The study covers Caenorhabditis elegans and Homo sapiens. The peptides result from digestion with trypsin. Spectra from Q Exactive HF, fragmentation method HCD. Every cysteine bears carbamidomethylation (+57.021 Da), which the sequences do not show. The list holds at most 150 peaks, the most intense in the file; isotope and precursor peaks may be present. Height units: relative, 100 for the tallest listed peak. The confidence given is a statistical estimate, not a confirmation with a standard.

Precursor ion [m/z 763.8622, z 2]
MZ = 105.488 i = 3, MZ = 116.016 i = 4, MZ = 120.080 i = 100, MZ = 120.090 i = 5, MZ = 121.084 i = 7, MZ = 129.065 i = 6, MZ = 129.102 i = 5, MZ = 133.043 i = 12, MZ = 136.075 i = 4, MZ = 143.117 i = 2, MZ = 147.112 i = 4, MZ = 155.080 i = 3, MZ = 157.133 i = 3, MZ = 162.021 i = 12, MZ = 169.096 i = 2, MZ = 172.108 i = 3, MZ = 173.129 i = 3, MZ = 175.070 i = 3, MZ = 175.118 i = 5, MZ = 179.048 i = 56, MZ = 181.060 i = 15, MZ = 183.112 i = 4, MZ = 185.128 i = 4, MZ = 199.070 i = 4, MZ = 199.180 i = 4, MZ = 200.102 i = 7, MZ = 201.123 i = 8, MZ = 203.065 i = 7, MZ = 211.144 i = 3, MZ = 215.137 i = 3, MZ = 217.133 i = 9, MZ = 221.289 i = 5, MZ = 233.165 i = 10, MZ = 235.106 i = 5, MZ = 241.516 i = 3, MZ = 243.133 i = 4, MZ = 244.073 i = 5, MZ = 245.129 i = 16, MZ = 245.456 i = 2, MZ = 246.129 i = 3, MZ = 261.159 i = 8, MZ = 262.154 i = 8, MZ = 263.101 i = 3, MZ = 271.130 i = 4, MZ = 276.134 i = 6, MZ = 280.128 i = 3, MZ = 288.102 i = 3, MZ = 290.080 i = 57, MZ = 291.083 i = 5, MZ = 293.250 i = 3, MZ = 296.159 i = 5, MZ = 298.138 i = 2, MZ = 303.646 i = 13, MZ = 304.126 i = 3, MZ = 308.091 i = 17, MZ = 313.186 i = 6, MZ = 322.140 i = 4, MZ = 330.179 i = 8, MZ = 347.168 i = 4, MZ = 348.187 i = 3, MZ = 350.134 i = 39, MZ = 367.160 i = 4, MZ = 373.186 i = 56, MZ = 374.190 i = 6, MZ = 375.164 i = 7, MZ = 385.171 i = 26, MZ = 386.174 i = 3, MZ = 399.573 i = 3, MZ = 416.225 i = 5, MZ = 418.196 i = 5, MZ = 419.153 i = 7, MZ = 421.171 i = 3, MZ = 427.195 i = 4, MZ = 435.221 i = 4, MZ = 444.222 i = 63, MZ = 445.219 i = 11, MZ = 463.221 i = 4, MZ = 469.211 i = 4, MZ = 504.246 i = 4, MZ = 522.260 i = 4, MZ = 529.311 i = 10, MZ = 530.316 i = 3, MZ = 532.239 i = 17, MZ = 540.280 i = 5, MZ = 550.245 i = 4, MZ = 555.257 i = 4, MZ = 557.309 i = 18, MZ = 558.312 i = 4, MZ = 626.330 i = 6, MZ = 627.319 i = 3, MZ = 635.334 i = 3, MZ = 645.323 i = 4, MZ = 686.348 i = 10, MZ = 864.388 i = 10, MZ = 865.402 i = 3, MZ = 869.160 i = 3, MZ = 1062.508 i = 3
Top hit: SDFLSLPFQAIEC
Estimated probability: 99%
Modifications: only the fixed ones; Calculated mass: 1525.7123 Da; Bonds covered: 8 of 12; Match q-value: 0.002; Source protein: Tudor and KH domain-containing protein (TDRKH, Q9Y2W6); Organism: Homo sapiens; Observed mass: 1525.710 Da; Peptide ends: one end was not made by the enzyme; Stretches of unproven order: S1-D2, P7-A10
Labelled peaks: imm(F) (120.080) | imm(F) iso1 (121.084) | imm(C(cam)) (133.043) | a2 (175.070) | y1 (179.048) | b2 (203.065) | y2-H2O (290.080) | y2-H2O iso1 (291.083) | y2 (308.091) | int. QAI (313.186) | a3 (322.140) | int. FQA (347.168) | b3 (350.134) | int. PFQ (373.186) | int. PFQ iso1 (374.190) | y3 (421.171) | a4 (435.221) | int. PFQA (444.222) | b4 (463.221) | b5-H2O (532.239) | b5 (550.245) | int. PFQAI (557.309) | int. PFQAI iso1 (558.312) | b6-H2O (645.323) | int. PFQAIE (686.348) | y7 (864.388)